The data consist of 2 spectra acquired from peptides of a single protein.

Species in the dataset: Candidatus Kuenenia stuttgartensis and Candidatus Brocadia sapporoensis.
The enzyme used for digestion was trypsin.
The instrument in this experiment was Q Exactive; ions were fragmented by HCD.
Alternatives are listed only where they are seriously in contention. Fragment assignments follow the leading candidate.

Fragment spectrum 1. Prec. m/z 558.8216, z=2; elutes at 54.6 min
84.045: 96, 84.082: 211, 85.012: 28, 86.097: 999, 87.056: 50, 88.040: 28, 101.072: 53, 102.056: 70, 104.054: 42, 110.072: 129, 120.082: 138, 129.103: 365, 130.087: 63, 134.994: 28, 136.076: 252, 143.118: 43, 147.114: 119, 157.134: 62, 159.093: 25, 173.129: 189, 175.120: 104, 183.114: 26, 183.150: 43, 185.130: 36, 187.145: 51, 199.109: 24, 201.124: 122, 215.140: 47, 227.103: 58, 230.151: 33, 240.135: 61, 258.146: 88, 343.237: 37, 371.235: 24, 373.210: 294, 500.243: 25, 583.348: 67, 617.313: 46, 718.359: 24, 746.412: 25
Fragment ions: y1 147.114, y3 373.210, y5 583.348, y6 746.412, b2 201.124, b3 258.146, y1-H2O 129.103, y1-NH3 130.087, b2-H2O 183.114, b3-H2O 240.135, a2 173.129, a3 230.151, internal PE-CO 199.109, internal PE 227.103, imm. E-H2O 84.045, imm. K-NH3 84.082, imm. L/I 86.097, imm. E 102.056, imm. Y 136.076
What it could be:
1. ISGLYPIPEK: very high

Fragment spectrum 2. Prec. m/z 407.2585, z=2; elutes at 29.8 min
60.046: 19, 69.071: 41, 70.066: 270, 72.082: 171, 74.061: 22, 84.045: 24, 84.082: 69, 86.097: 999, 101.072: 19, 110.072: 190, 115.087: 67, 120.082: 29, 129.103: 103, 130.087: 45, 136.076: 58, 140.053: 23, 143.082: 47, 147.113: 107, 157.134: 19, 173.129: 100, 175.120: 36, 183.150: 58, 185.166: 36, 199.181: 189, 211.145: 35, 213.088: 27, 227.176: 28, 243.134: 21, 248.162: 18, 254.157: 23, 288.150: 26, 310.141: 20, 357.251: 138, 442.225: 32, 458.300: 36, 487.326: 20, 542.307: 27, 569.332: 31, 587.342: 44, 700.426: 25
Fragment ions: y1 147.113, y3 357.251, y4 458.300, y5 587.342, y6 700.426, b2 227.176, y1-H2O 129.103, y1-NH3 130.087, y5-H2O 569.332, a2 199.181, internal PI-CO 183.150, internal PI 211.145, internal IE 243.134, imm. P 70.066, imm. T 74.061, imm. E-H2O 84.045, imm. K-NH3 84.082, imm. L/I 86.097
What it could be:
1. IIETPIK: very high

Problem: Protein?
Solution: DNA-directed RNA polymerase subunit beta' (rpoC, Q1Q127, Kuenenia stuttgartiensis).

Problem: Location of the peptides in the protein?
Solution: IIETPIK (744-750), ISGLYPIPEK (1071-1080).

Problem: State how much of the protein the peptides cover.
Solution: 17 of 1369 residues; coverage 1%.